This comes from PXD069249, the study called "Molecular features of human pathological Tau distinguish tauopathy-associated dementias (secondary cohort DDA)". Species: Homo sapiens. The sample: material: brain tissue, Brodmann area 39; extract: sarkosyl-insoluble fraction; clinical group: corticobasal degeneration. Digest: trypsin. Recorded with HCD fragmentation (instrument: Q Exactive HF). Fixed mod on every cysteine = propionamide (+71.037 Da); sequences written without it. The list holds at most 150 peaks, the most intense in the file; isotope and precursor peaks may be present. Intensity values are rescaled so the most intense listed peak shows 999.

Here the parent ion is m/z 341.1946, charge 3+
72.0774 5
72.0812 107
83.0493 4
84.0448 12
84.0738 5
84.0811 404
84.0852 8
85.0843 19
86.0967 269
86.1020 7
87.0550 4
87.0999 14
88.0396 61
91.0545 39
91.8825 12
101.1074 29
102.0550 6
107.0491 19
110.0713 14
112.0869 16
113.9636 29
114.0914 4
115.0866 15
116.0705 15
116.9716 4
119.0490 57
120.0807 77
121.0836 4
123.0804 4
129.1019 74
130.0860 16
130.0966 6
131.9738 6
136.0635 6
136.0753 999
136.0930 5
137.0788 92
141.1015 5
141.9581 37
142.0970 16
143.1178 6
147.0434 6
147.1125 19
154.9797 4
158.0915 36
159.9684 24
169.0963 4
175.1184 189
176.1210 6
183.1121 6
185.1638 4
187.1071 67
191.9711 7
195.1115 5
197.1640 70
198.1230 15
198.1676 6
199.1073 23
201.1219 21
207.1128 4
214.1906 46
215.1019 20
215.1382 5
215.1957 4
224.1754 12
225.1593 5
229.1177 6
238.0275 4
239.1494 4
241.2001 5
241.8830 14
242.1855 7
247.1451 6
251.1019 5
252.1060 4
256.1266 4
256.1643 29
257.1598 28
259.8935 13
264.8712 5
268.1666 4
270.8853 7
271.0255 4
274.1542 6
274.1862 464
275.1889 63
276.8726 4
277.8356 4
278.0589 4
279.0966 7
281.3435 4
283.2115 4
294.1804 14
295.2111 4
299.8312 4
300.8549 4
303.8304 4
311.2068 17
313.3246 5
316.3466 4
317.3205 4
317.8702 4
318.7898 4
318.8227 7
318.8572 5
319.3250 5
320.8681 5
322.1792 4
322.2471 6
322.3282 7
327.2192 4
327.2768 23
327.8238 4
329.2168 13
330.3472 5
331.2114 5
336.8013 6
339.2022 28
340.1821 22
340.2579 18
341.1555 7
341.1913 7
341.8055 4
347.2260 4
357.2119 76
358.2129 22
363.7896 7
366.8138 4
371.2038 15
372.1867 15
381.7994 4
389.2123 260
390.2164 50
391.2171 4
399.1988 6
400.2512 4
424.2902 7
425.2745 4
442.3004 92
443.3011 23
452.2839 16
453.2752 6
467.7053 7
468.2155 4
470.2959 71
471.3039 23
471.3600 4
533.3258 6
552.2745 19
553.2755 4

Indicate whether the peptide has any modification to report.
Negative.

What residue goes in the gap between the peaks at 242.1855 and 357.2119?
Spacing 115.0264 -> aspartate (D), residue mass 115.0269.

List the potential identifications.
KIDLYDVR
Confidence in the match: very high, 99%

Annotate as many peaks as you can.
mz,ion
175.1184,y1
274.1862,y2
389.2123,y3
195.1115,y3^2
552.2745,y4
242.1855,b2
357.2119,b3
470.2959,b4
158.0915,y1-NH3
257.1598,y2-NH3
371.2038,y3-H2O
372.1867,y3-NH3
224.1754,b2-H2O
225.1593,b2-NH3
339.2022,b3-H2O
452.2839,b4-H2O
101.1074,a1
214.1906,a2
329.2168,a3
442.3004,a4
341.1913,prec^3
187.1071,internal-DV-CO
201.1219,internal-ID-CO
215.1019,internal-DV
229.1177,internal-ID
251.1019,internal-YD-CO
279.0966,internal-YD
72.0812,imm(V)
84.0811,imm(K-NH3)
86.0967,imm(L/I)
88.0396,imm(D)
112.0869,imm(R-NH3)
136.0753,imm(Y)
85.0843,imm(K-NH3) iso1
87.0999,imm(L/I) iso1
137.0788,imm(Y) iso1
176.1210,y1 iso1
215.1957,a2 iso1
275.1889,y2 iso1
358.2129,b3 iso1
390.2164,y3 iso1
391.2171,y3 iso2
443.3011,a4 iso1
471.3039,b4 iso1
553.2755,y4 iso1